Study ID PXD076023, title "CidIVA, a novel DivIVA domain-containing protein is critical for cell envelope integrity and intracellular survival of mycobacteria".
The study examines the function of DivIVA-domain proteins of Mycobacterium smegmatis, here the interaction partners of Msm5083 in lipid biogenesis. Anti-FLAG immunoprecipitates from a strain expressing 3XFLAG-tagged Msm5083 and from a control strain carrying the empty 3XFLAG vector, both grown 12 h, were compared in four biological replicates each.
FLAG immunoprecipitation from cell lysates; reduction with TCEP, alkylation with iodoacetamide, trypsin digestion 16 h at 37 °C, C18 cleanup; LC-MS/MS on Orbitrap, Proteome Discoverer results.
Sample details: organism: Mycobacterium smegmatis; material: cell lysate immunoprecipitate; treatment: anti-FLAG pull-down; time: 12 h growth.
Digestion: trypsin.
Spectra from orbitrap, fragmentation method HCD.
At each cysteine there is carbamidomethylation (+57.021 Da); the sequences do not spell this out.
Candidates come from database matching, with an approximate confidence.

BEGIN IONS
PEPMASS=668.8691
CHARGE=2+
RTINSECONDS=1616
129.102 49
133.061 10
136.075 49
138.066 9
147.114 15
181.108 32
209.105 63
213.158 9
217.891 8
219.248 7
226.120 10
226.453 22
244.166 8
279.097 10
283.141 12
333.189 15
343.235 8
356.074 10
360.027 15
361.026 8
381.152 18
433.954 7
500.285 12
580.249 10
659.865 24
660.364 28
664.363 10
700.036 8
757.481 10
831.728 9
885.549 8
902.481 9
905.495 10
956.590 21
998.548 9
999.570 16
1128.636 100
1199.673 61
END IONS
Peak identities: a2 181.108; b2 209.105; int(LV) 213.158; y3 333.189; b4 381.152; b6 580.249; precursor-H2O²⁺ 659.865; precursor-NH3²⁺ 660.364; y8 885.549; b9 905.495; y9 956.590; y11 1128.636; y12 1199.673
Interpretation: HAGDAQLLVVGTR, probability 0.99
Modified residues: none
Elemental formula: C57H97N19O18
Theoretical neutral mass: 1335.7259 Da
Share of listed intensity explained: 54%
Bond coverage: 7 of 12
Order not fixed by the main ion series: G3-D4, L7-V9, G11-R13